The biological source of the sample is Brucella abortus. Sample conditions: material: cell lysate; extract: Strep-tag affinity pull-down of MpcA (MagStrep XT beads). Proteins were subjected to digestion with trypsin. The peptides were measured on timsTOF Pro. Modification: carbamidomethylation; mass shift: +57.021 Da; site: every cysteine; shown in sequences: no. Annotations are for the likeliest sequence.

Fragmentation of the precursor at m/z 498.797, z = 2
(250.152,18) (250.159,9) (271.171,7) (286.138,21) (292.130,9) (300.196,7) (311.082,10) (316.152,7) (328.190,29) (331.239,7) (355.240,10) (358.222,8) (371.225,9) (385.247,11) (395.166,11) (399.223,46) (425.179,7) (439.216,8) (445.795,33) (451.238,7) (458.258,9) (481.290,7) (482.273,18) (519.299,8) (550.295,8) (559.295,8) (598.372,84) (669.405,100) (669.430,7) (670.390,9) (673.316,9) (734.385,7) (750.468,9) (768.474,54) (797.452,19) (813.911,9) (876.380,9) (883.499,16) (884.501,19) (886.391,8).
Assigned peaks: 250.152 is y(4)^2, 598.372 is y(5) +V, 669.405 is y(6) +A, 768.474 is y(7) +V, 883.499 is y(8) +D, 328.190 is b(3) +LDV, 399.223 is b(4) +A, 481.290 is y(4)-18, 482.273 is y(4)-17, 300.196 is a(3), 286.138 is internal DVA
Matches:
- LDVAVPLNR (prob. 99%)
Mods: none
Molecular formula: C44H77N13O13
Calculated monoisotopic mass: 995.5764 Da
Share of listed intensity explained: 58%
Bonds covered: 5 of 8
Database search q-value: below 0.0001
Source protein: Bacterial surface antigen (D15) domain-containing protein (BruAb1_0048, Q57FW8)
Location: 614-622
Species: Brucella abortus
Observed mass: 995.579 Da
Order taken from the database: P6-R9